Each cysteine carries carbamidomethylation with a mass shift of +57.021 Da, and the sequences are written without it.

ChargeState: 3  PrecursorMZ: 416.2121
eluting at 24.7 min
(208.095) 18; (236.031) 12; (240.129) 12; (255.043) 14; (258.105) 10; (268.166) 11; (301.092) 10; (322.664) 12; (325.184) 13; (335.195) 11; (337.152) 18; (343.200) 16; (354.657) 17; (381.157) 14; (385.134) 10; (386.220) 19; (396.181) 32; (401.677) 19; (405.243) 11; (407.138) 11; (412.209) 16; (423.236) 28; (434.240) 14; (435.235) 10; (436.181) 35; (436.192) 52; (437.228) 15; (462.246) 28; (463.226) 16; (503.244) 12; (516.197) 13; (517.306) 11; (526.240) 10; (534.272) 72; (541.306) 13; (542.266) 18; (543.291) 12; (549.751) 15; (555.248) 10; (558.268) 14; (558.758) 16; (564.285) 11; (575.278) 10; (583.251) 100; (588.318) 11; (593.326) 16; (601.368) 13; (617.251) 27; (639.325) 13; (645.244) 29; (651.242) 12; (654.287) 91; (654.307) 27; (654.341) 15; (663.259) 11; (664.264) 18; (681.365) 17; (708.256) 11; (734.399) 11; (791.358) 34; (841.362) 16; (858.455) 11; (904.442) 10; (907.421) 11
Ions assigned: 325.184: b3-H2O, 343.200: b3, 396.181: y6++, 423.236: internal-TIHA, 436.181: y3, 503.244: y8++, 558.268: y9-H2O++, 558.758: y9-NH3++, 583.251: y4, 654.287: y5, 791.358: y6, 904.442: y7
Likeliest peptide: IQTIHAFCEK
Conf.: 99%
PTMs: only the fixed ones | Residues whose order the peaks leave open: I1-Q2, C8-K10

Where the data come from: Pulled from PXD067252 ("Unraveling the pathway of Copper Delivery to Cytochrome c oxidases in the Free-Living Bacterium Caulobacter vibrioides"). Biological source: Caulobacter vibrioides NA1000. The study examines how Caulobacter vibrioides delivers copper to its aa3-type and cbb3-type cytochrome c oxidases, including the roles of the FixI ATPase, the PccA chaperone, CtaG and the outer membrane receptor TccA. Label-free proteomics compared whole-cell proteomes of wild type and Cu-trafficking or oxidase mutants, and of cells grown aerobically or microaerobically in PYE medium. Sample details: strain: NA1000; material: whole cells. Protease: trypsin. The measurements were made on timsTOF Pro.